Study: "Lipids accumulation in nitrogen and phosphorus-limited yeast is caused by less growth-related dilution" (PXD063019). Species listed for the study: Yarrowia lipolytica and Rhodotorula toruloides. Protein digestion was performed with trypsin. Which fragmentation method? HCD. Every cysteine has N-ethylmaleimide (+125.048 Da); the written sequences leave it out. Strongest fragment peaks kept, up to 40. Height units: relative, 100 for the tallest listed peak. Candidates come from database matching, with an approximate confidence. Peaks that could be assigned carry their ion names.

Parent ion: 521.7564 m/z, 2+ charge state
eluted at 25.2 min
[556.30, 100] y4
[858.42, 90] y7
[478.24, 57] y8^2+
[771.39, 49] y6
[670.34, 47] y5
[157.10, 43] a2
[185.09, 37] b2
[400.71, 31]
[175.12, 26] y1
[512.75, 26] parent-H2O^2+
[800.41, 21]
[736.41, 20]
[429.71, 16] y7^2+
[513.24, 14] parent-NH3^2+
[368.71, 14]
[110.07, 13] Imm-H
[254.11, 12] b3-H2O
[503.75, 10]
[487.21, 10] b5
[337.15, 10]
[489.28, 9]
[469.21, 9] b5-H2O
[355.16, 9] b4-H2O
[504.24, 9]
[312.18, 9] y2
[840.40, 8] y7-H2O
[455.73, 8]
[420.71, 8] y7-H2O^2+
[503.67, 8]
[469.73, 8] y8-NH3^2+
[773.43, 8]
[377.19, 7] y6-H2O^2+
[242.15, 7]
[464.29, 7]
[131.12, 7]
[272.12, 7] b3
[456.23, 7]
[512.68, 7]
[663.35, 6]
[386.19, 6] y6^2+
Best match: SPSTNPFHR (99%)
Modified residues: none
Bond coverage: 7 of 8
Precursor neutral mass: 1041.498 Da
Stretches of unproven order: P6-F7